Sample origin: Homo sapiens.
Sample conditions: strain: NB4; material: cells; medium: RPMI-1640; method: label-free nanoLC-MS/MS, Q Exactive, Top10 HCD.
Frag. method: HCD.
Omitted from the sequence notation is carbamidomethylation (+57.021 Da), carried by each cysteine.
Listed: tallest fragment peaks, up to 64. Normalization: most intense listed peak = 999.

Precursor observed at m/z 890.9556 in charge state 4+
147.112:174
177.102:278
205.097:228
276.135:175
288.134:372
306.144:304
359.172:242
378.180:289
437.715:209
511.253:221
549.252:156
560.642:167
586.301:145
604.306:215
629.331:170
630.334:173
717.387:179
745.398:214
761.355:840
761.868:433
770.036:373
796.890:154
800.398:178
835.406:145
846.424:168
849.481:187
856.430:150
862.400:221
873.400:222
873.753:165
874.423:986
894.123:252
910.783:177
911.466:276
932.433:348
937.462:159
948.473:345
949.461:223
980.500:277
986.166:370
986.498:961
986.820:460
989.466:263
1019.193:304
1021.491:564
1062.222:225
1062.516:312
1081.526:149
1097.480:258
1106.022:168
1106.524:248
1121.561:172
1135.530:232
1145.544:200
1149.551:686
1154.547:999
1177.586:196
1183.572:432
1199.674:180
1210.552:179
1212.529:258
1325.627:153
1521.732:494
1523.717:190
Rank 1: GFTAQVIILNHPGQISAGYAPVLDCHTAHIACK isolated at M+1 - 0.90
Calculated mass: 3558.7864 Da | Bond coverage: 17 of 32 | Protein match: Elongation factor 1-alpha 1 (EEF1A1, P68104) | Protein positions: 339-371
Identified fragments: {"147.112": "y1", "378.180": "y3", "800.398": "y7", "937.462": "y8", "1097.480": "y9", "549.252": "y9(2+)", "1212.529": "y10", "1325.627": "y11", "1521.732": "y13", "761.355": "y13(2+)", "796.890": "y14(2+)", "1106.524": "y20(2+)", "1183.572": "y22(2+)", "910.783": "y25(3+)", "948.473": "y26(3+)", "986.166": "y27(3+)", "1019.193": "y28(3+)", "205.097": "b2", "306.144": "b3", "604.306": "b6", "717.387": "b7", "288.134": "b3-18", "359.172": "b4-18", "586.301": "b6-18", "177.102": "a2", "986.498": "y27(3+) 13C"}